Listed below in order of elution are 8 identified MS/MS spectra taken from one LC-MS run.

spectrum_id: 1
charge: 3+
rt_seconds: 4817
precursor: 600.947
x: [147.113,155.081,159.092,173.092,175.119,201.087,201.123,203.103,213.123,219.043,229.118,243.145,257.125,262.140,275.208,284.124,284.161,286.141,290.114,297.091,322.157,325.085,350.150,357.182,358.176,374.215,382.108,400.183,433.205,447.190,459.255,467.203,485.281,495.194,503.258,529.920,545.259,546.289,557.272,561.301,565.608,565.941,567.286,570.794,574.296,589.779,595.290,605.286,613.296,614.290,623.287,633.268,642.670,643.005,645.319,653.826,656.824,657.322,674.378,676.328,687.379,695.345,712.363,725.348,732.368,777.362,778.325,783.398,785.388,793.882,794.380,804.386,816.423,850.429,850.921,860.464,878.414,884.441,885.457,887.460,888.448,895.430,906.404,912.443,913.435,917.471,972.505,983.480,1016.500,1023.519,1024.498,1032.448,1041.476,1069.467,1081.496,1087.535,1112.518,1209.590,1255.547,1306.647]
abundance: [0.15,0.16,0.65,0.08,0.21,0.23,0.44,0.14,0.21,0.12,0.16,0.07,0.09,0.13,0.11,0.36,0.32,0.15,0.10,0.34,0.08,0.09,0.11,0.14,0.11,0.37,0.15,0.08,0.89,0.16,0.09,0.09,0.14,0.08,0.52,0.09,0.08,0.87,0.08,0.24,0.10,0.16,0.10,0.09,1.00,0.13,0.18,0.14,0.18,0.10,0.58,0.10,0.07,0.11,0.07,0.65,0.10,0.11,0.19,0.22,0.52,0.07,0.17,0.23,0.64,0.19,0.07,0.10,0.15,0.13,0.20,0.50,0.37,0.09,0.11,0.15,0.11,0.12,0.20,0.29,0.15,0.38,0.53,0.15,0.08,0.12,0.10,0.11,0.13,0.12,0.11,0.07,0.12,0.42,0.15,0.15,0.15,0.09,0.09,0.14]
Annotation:
y1 +K	147.113
y2 +D	262.140
y4 +GN	433.205
y5 +L	546.289
y6 +W	732.368
y7 +Y	895.430
y9 +GE	1081.496
y10^2 +P	589.779
b5	623.287
b7 +PG	777.362
b8 +E	906.404
b9 +Y	1069.467
b10 +W	1255.547
y3-H2O	358.176
y7-NH3	878.414
a5	595.290
a9	1041.476
int PGE	284.124
int YC[+58.0055]G	382.108
int LGND	400.183
int PGEY	447.190
int YC[+58.0055]GL	495.194
int PGEYW	633.268
immonium W	159.092
Leading candidate: KYC[+58.0055]GLPGEYWLGNDK
Conf.: fairly high, 90%
Probably co-isolated: DLGAQGAVAEAELAEAQR (3+), giving y1 175.119, b2 229.118, b3 286.141, b4 357.182, y3 374.215, y4 503.258, y5 574.296, b7 613.296, y6 687.379, b8 712.363, b9 783.398, y7 816.423, y8 887.460, b10 912.443, b11 983.480, y9 1016.500, y10 1087.535, b12 1112.518

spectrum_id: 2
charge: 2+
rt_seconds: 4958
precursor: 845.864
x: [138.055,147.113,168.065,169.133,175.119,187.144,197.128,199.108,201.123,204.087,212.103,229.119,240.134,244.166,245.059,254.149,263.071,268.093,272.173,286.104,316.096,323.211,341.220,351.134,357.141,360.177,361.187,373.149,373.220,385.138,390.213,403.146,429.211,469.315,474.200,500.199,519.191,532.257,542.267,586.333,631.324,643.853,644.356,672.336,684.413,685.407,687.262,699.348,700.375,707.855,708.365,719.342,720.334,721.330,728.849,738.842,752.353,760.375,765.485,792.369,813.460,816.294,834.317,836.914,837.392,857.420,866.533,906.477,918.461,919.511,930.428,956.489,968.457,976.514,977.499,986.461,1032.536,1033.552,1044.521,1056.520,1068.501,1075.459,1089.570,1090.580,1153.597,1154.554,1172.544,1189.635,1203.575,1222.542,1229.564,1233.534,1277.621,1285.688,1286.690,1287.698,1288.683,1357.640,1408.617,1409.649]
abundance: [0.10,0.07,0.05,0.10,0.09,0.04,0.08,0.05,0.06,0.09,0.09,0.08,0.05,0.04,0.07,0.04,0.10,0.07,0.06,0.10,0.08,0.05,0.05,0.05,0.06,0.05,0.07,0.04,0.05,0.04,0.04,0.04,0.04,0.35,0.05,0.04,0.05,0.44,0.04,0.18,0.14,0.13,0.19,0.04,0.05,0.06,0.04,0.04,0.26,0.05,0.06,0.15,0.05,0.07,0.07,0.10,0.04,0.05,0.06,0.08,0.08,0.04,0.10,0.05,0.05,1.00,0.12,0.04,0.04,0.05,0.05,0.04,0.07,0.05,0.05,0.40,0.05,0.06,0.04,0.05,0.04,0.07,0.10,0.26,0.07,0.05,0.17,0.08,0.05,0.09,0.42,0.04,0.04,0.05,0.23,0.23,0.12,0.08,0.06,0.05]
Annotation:
y1 +R	175.119
y4 +PC[+58.0055]V	532.257
y5 +V	631.324
y6 +E	760.375
y7 +P	857.420
y7^2	429.211
y8 +E	986.461
y9 +W	1172.544
y10 +G	1229.564
b2 +C[+58.0055]T	263.071
b5 +AQG	519.191
b7 +WE	834.317
y8-H2O	968.457
b2-H2O	245.059
b3-H2O	316.096
b6-H2O	687.262
b7-H2O	816.294
int GWE	373.149
Leading candidate: C[+58.0055]TAQGWEPEVPC[+58.0055]VR
Conf.: fairly high, 90%

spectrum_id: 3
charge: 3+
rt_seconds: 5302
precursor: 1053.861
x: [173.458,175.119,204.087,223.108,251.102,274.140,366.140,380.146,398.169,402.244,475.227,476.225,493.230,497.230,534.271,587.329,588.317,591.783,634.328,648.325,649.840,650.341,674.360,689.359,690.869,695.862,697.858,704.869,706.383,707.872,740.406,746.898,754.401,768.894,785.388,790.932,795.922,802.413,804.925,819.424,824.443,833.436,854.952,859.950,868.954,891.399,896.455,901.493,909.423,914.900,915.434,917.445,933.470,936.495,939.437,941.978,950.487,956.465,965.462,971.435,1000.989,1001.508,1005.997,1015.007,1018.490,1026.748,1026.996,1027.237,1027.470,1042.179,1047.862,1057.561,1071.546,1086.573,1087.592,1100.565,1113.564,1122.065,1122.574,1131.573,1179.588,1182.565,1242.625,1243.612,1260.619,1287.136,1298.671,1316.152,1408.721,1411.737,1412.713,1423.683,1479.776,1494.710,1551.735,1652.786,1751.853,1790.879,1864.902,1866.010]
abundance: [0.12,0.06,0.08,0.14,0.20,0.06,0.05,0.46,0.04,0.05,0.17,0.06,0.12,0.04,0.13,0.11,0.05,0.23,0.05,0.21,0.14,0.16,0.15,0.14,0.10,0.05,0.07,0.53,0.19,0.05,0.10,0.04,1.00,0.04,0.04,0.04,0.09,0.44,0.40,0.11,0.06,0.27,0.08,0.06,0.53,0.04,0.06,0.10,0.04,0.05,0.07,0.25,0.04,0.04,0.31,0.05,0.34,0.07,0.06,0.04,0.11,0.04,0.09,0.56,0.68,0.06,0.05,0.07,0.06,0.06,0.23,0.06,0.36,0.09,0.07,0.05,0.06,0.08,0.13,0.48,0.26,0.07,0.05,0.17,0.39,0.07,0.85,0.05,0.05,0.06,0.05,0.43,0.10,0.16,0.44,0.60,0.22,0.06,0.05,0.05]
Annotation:
y1 +R	175.119
y4 +GGL	402.244
y7 +GGA	587.329
y8 +S	674.360
y9 +Q	802.413
y10 +D	917.445
y11 +T	1018.490
y12 +I	1131.573
y13 +E	1260.619
y14 +Y	1423.683
y15 +A	1494.710
y16 +G	1551.735
y17 +T	1652.786
y18 +V	1751.853
b7	939.437
b8^2 +K	534.271
b9 +D	1182.565
b9^2	591.783
b10^2 +L	648.325
b11 +L	1408.721
b11^2	704.869
b12^2 +V	754.401
b13^2 +T	804.925
b14^2 +G	833.436
b15^2 +A	868.954
b16^2 +Y	950.487
b17^2 +E	1015.007
b18^2 +I	1071.546
b19^2 +T	1122.065
b20^2 +D	1179.588
b21^2 +Q	1243.612
b22^2 +S	1287.136
y9-NH3	785.388
y12-H2O	1113.564
y13-H2O	1242.625
b11-H2O^2	695.862
b13-H2O^2	795.922
b14-H2O^2	824.443
b15-H2O^2	859.950
b16-NH3^2	941.978
b17-H2O^2	1005.997
precursor-H2O^3	1047.862
b19^2 13C	1122.574
Leading candidate: C[+58.0055]LREEIHKDLLVTGAYEITDQSGGAGGLR
Conf.: fairly high, 90%

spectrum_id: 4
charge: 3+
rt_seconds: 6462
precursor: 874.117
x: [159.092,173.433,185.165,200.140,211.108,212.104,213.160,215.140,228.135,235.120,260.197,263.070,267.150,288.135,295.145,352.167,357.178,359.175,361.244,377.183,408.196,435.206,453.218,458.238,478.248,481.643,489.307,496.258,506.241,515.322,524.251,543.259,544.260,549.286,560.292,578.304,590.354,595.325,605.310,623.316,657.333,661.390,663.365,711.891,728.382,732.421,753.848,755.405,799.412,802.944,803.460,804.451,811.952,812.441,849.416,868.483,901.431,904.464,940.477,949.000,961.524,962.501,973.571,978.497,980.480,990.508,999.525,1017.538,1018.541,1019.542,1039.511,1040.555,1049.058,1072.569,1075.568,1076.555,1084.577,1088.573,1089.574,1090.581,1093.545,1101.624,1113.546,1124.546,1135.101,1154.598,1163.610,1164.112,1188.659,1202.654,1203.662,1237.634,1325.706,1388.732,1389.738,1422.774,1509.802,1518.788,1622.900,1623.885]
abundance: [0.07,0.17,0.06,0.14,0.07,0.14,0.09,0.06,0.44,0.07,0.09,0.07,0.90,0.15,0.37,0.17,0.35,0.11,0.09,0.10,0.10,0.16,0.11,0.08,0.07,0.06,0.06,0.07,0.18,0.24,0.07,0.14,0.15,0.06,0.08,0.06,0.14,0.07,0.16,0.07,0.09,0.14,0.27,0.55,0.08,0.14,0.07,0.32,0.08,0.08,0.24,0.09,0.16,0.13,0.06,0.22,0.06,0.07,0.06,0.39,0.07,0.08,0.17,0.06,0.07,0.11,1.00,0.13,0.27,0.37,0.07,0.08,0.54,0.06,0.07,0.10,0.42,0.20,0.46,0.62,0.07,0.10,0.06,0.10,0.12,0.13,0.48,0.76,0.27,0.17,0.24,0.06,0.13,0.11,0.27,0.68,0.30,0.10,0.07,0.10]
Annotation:
y2 +LK	260.197
y3 +T	361.244
y4 +Q	489.307
y5 +T	590.354
y6 +A	661.390
y7 +A	732.421
y8 +A	803.460
y10 +VA	973.571
y11 +Q	1101.624
y12 +S	1188.659
y13 +H	1325.706
y13^2	663.365
y14 +P	1422.774
y14^2	711.891
y15 +S	1509.802
y15^2	755.405
y16 +L	1622.900
y16^2	811.952
y17^2 +L	868.483
y18^2 +C[+58.0055]	949.000
y19^2 +T	999.525
y20^2 +V	1049.058
y21^2 +A	1084.577
y22^2 +T	1135.101
y23^2 +G	1163.610
b2 +FF	295.145
b3 +G	352.167
b4 +T	453.218
b5 +A	524.251
b6 +V	623.316
b19^2	980.480
b24^2	1237.634
y16-H2O^2	802.944
y18-NH3^2	940.477
y19-H2O^2	990.508
y20-NH3^2	1040.555
y21-H2O^2	1075.568
y23-H2O^2	1154.598
b4-H2O	435.206
b5-H2O	506.241
b6-H2O	605.310
b10-H2O	1093.545
a2	267.150
a5	496.258
a6	595.325
int QV-CO	200.140
int TL	215.140
int QV	228.135
int PH	235.120
int TC[+58.0055]	263.070
int FGTA	377.183
int PHSQV	549.286
y8 13C	804.451
y16^2 13C	812.441
y23^2 13C	1164.112
y16 13C	1623.885
Leading candidate: FFGTAVTC[+58.0055]LLSPHSQVAAAATQTLK
Conf.: fairly high, 90%

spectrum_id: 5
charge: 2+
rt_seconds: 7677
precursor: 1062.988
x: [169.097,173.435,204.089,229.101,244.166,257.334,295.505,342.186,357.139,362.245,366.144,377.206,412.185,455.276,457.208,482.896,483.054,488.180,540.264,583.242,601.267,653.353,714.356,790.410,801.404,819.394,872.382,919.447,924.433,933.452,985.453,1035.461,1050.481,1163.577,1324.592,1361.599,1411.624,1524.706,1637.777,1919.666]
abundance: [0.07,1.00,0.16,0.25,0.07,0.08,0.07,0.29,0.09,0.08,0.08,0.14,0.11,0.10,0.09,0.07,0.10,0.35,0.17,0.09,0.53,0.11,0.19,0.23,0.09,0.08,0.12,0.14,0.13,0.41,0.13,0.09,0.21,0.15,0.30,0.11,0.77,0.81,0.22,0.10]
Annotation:
y3 +TEK	377.206
y4 +Y	540.264
y5 +L	653.353
y6 +H	790.410
y7 +E	919.447
y8 +M	1050.481
y9 +L	1163.577
y10 +C[+58.0055]	1324.592
y11 +S	1411.624
y12 +L	1524.706
y13 +I	1637.777
y13^2	819.394
y15^2 +PM	933.452
b4	357.139
b5 +M	488.180
b6 +I	601.267
b7 +L	714.356
b8 +S	801.404
y15-H2O^2	924.433
b6-H2O	583.242
int PM	229.101
int PMI	342.186
int DPMI	457.208
Leading candidate: SGDPMILSC[+58.0055]LMEHLYTEK
Conf.: fairly high, 90%

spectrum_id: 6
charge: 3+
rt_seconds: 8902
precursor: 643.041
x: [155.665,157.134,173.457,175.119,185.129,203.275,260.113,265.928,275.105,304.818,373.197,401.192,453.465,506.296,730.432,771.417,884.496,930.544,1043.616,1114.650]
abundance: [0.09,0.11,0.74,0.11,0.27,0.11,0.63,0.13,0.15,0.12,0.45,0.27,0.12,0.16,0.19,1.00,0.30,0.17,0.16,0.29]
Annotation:
y6	730.432
y8 +SL	930.544
y9 +L	1043.616
y10 +A	1114.650
b2 +LA	185.129
b9	884.496
a2	157.134
Leading candidate: LALC[+58.0055]LAGLALSLYALHVK
Conf.: fairly high, 90%

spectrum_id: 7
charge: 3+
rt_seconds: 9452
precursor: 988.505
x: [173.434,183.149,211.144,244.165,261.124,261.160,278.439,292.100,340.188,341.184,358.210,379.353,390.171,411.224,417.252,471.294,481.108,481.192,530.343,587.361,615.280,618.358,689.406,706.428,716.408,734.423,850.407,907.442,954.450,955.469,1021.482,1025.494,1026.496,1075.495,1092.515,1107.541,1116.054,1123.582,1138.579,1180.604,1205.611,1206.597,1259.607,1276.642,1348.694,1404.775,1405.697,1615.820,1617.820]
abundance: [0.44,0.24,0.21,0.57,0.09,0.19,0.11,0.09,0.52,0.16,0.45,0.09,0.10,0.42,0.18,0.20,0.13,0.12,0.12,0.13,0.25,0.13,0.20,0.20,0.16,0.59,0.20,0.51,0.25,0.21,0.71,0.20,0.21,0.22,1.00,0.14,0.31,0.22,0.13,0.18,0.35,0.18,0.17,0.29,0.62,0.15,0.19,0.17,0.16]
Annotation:
y2 +PK	244.165
y3 +N	358.210
y4 +L	471.294
y5 +F	618.358
y6 +A	689.406
y7 +C[+58.0055]	850.407
y8 +G	907.442
y9 +N	1021.482
y10 +A	1092.515
y11 +I	1205.611
y12 +A	1276.642
y13 +E	1405.697
y15 +PL	1615.820
b2 +LF	261.160
b4 +VG	417.252
b5 +L	530.343
b6 +G	587.361
b7 +F	734.423
b10 +PYE	1123.582
b11 +G	1180.604
b13 +PA	1348.694
y3-NH3	341.184
y10-NH3	1075.495
b7-H2O	716.408
a7	706.428
int PL-CO	183.149
int PL	211.144
int PY	261.124
int PLE	340.188
int PYE	390.171
int APLE	411.224
int PYEGPA	615.280
y11 13C	1206.597
Leading candidate: LFVGLGFPYEGPAPLEAIANGC[+58.0055]AFLNPK
Conf.: fairly high, 90%

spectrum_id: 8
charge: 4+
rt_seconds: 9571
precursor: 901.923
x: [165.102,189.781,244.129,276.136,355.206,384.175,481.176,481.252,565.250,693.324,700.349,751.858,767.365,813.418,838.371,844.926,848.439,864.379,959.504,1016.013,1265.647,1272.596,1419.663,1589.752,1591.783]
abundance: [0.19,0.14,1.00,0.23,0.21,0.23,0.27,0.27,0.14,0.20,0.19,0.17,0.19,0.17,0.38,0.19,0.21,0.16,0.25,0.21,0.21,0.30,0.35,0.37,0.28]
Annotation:
y3 +HAK	355.206
y6 +C[+58.0055]AI	700.349
y7 +L	813.418
y11	1272.596
y12 +F	1419.663
y14 +GL	1589.752
y15^2 +V	844.926
b2 +FQ	276.136
b7	767.365
b8 +A	838.371
Leading candidate: FQSSAVM[+15.9949]ALQEAC[+58.0055]EAYLVGLFEDTNLC[+58.0055]AIHAK
Conf.: fairly high, 90%

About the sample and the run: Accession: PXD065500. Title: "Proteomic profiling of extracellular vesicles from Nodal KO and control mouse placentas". The biological material was derived from Mus musculus. EVs from digested placenta isolated by size exclusion chromatography; proteins stacked in SDS-PAGE gel band, reduced, alkylated, trypsin digested; nanoLC EASY-Spray C18, 3 h gradient, Orbitrap Fusion, HCD. Conditions of this sample: material: placental extracellular vesicles; time: embryonic day 10.5; extract: size exclusion chromatography EVs, gel band. Proteins were digested with trypsin. Mass spectrometer: Orbitrap Fusion.